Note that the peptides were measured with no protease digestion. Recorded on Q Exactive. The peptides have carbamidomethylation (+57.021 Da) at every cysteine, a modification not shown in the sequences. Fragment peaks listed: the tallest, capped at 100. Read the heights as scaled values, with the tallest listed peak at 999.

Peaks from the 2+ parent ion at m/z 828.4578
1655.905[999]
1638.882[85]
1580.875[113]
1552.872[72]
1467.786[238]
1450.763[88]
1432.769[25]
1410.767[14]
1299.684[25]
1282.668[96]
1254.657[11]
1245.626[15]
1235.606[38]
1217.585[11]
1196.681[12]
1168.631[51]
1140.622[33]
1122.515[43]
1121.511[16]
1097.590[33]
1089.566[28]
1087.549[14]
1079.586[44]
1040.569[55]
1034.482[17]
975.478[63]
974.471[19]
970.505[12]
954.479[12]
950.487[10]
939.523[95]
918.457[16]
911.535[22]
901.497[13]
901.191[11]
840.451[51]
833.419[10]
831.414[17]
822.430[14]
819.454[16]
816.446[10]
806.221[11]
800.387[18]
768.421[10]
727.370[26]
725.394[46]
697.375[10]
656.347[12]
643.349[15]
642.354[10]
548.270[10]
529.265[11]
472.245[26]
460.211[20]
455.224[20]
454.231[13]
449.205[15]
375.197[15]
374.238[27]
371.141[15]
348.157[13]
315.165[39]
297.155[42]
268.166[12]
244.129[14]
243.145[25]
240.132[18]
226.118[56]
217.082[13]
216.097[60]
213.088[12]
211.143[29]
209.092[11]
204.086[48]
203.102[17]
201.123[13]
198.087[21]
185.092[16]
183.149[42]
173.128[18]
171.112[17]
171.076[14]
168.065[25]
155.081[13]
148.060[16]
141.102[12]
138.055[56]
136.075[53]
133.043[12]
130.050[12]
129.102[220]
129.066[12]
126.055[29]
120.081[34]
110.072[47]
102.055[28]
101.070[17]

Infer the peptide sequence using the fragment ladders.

Precursor (2+) at m/z 828.4578: neutral mass 1654.901 Da.

The y ions, taken from the C-terminus, build up from water plus a proton (19.018):
y ion 374.238: +355.220 = residues not identified by this step
y ion 816.446: +442.208 = residues not identified by this step
y ion 1196.681: +380.235 = residues not identified by this step
Last y ion to whole peptide (MH+): 459.23 = residues not identified by this step

Reading the b ions from the N-terminus, with a proton (1.007) as the start:
b1 130.050: +129.043 = a gap consistent with E
b2 217.082: +87.032 = S
b4 460.211: +243.129 = possibly D + K, or R + S
b6 656.347: +196.136 = possibly P + V
b7 727.370: +71.023 = A
b8 840.451: +113.081 = L/I
b9 939.523: +99.072 = V
b10 1040.569: +101.046 = T
b11 1097.590: +57.021 = G
b12 1168.631: +71.041 = A
b13 1282.668: +114.037 = N
b14 1410.767: +128.099 = K
b15 1467.786: +57.019 = G
b16 1580.875: +113.089 = L/I
The last b ion falls 57.02 short of MH+ minus water, which corresponds to G

What the steps support is <129.043>S<243.129><196.136>ALVTGANKGLG; they leave the rest open. L = Leu or Ile.

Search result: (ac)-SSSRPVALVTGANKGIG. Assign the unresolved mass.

Gap 129.043 -> (ac)-S (129.043)
Gap 243.129 -> SR (243.133)
Gap 196.136 -> PV (196.121)
The peptide's calculated mass is 1654.900 Da.

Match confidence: 99%
Ions assigned: 374.24 y4, 816.45 y9, 1196.68 y13, 130.05 b1, 217.08 b2, 460.21 b4, 656.35 b6, 727.37 b7, 840.45 b8, 939.52 b9, 1040.57 b10, 1097.59 b11, 1168.63 b12, 1282.67 b13, 1410.77 b14, 1467.79 b15, 1580.88 b16, 171.11 y2-18, 911.54 y10-18, 1079.59 b11-18, 697.38 b14-17^2, 1450.76 b15-17, 725.39 b15-18^2, 102.06 a1, 1552.87 a16, 819.45 prec-18^2, 1655.91 prec, 268.17 internal-PVA